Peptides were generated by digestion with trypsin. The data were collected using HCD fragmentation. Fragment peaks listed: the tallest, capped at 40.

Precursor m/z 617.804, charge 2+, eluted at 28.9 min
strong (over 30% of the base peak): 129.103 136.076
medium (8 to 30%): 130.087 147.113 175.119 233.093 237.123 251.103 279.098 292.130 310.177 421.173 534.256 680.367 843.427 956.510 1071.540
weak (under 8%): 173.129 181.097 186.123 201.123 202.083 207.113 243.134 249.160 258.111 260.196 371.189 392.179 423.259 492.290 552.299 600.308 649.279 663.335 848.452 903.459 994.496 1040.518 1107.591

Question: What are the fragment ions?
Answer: 147.11 y(1) +K, 310.18 y(2) +Y, 423.26 y(3) +I, 552.30 y(4) +E, 680.37 y(5) +Q, 843.43 y(6) +Y, 956.51 y(7) +I, 1071.54 y(8) +D, 279.10 b(2) +YD, 392.18 b(3) +I, 129.10 y(1)-H2O, 130.09 y(1)-NH3, 663.34 y(5)-NH3, 251.10 a(2), 243.13 internal EI, 258.11 internal QE, 292.13 internal YQ, 421.17 internal YQE, 534.26 internal IYQE, 136.08 imm. Y

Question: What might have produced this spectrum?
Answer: YDIYQEIYK
Probability: 99%

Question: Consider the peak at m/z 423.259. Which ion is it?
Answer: Assignment for m/z 423.259: y(3), i.e. the last 3 residues (IYK), charge 1+.

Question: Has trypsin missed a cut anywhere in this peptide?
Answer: The peptide contains none.

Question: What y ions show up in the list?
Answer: y1, y2, y3, y4, y5, y6, y7 and y8.

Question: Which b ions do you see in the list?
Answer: b2 and b3.